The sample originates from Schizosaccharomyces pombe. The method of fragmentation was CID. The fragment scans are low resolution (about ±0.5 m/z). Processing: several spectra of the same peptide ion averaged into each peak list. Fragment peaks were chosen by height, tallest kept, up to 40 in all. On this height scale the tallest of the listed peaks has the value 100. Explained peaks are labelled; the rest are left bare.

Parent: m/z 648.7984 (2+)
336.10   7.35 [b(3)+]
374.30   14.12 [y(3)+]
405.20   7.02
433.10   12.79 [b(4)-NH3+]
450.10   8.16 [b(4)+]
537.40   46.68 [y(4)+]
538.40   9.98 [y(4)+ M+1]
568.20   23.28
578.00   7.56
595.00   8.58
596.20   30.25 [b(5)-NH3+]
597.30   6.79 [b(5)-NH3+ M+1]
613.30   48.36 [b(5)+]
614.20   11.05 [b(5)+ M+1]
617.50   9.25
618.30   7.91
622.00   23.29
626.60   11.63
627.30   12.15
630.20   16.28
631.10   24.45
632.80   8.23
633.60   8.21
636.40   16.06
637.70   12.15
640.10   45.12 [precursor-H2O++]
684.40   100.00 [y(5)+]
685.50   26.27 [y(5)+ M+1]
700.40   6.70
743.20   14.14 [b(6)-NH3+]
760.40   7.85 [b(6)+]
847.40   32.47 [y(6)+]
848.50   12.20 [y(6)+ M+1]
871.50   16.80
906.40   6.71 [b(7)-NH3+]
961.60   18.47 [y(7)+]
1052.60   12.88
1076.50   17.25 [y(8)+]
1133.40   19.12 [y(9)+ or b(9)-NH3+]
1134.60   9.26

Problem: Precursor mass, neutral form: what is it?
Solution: 1295.582 Da, i.e. (m/z − 1.00728) × 2.

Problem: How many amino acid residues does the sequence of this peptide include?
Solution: The peptide is 10 residues long.

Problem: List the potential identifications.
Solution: YGDNYFYNIK - 99%

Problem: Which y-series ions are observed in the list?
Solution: y3, y4, y5, y6, y7 and y8.

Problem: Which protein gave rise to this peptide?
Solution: Nucleoporin nup184 (nup184, Q9P7M8), residues 1153 to 1162.

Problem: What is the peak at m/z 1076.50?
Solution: The ion y(8)+ gives the peak at m/z 1076.50; it corresponds to the last 8 residues (DNYFYNIK), charge 1+.

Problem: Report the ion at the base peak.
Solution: That's y(5)+ at m/z 684.40, in other words the last 5 residues (FYNIK), charge 1+.